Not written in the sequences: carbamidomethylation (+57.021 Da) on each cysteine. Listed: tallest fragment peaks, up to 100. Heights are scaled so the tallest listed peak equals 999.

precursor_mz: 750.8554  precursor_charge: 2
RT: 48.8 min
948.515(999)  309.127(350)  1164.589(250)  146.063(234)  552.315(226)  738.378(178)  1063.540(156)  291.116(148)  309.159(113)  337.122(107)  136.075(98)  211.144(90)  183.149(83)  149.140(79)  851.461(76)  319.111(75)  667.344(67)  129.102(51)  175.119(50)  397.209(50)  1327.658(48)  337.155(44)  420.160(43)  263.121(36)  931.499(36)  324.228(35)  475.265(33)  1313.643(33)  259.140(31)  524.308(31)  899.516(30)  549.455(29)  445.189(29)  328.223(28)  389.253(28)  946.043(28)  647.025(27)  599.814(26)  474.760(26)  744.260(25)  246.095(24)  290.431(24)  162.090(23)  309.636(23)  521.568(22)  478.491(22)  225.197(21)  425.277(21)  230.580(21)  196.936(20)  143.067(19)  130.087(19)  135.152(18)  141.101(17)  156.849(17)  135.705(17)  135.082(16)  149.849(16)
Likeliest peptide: [+42.0106]-MYTDPIADYLTR
Certainty: 0.99
Mods: acetylation on the N-terminus
Precursor error: -0.3 ppm
Backbone bonds with an ion: 10 of 11
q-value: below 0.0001
From protein: Small ribosomal subunit protein uS8 (rpsH, A5FN07)
Location: 1-12
Taxon: Flavobacterium johnsoniae
Order not shown by the fragments: L10-T11
Interpreted peaks:
Y immonium 136.08
a1 146.06
y1 175.12
int. PI-CO 183.15
int. PI 211.14
y2-NH3 259.14
a2 309.13
b2-H2O 319.11
b2 337.12
y3 389.25
int. DPIA 397.21
b3-H2O 420.16
y8++ 474.76
y4 552.32
y5 667.34
y6 738.38
y7 851.46
y8-NH3 931.50
y8 948.52
y9 1063.54
y10 1164.59
y11 1327.66

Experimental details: Sample organism: Flavobacterium johnsoniae UW101. Digestion was done with trypsin. MS instrument: Orbitrap Fusion Lumos.